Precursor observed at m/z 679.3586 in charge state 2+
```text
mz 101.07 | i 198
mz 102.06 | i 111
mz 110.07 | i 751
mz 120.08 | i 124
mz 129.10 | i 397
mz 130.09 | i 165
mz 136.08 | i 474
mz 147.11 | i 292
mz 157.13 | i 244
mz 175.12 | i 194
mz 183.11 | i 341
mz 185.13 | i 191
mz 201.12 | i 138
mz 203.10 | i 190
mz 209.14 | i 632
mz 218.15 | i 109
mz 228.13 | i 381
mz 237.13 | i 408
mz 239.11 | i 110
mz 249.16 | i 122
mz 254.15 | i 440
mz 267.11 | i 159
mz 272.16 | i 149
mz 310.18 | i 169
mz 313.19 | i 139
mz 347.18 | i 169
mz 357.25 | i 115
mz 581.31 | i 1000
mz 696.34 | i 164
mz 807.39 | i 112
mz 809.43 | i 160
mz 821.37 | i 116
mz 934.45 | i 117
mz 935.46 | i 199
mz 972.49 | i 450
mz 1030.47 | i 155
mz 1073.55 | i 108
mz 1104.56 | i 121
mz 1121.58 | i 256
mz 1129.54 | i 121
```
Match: HVQELAEQLYK, probability 99%
Formula: C61H96N16O19
Calculated monoisotopic mass: 1356.7038 Da
Error: -0.8 ppm
Share of listed intensity explained: 45%
Backbone bonds with an ion: 5 of 10
Source protein: Myotubularin-related protein 5 (Sbf1, Q6ZPE2)
Location: 466-476
Precursor neutral mass: 1356.703 Da
Annotation: 101.07 imm. Q, 102.06 imm. E, 110.07 imm. H, 129.10 y1-H2O, 130.09 y1-NH3, 136.08 imm. Y, 147.11 y1, 209.14 a2, 237.13 b2, 310.18 y2, 347.18 b3-H2O, 807.39 b7, 935.46 b8, 1104.56 y9-NH3, 1121.58 y9

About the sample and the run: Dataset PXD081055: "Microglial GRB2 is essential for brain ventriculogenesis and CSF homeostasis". The sample material stems from Mus musculus. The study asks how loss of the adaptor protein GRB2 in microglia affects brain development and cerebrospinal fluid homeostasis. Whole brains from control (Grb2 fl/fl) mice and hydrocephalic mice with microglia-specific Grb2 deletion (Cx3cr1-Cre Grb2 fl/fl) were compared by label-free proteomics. Experimental condition: material: whole brain; genotype: wild type (Grb2 fl/fl control). Proteins were subjected to digestion with trypsin. Mass spectrometer: Q Exactive Plus. Fragmentation method: HCD.